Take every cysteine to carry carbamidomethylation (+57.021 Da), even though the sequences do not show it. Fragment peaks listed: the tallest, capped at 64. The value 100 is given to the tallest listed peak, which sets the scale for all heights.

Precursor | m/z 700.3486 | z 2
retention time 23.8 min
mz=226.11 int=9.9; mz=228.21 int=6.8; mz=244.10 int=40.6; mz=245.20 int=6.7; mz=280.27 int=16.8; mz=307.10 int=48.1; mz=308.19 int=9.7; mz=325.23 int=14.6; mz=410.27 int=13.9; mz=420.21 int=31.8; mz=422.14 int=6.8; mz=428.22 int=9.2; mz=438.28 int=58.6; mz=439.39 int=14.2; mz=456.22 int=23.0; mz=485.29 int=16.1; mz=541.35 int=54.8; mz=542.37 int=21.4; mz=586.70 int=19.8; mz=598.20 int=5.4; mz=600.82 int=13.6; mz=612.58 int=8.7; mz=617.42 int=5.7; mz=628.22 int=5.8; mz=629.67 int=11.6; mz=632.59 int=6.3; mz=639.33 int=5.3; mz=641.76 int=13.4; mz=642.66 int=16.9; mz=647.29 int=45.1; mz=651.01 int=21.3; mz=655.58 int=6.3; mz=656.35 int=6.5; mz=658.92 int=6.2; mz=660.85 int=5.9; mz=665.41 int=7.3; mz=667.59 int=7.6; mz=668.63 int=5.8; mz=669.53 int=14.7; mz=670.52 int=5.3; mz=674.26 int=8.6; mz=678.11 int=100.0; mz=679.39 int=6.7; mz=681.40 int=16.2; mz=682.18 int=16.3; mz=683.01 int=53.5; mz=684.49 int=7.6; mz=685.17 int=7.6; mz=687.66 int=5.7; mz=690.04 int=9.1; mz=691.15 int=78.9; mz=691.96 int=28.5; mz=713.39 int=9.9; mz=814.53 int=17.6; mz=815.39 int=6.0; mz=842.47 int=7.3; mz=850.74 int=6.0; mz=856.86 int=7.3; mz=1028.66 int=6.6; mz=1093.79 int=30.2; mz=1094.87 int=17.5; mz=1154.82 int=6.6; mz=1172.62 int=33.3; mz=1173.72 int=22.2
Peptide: VQGSTLTYKDCK
Probability correct: 99%
PTMs: only the fixed ones; Theoretical neutral mass: 1398.6813 Da; Error: +1.0 ppm; Protein: Mth938 domain-containing protein (Aamdc, Q8R0P4); Precursor neutral mass: 1398.683 Da; Stretches of unproven order: G3-S4, T5-L6, C11-K12
Peaks accounted for:
  307.10 y2
  422.14 y3
  713.39 y5
  814.53 y6
  1028.66 y8
  1172.62 y10
  651.01 y11(2+)
  228.21 b2
  687.66 b7
  850.74 b8
  1093.79 b10
  1154.82 y10-H2O
  456.22 b5-NH3
  669.53 b7-H2O
  691.15 p-H2O(2+)
  815.39 y6+i
  1094.87 b10+i
  1173.72 y10+i

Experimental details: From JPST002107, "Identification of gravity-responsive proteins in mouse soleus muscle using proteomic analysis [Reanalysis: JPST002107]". The material is from Mus musculus. The protease used was trypsin. The mass spectrometer used was LTQ Orbitrap Elite, with CID as the fragmentation method. MS2 resolution: low (0.5 m/z tolerance).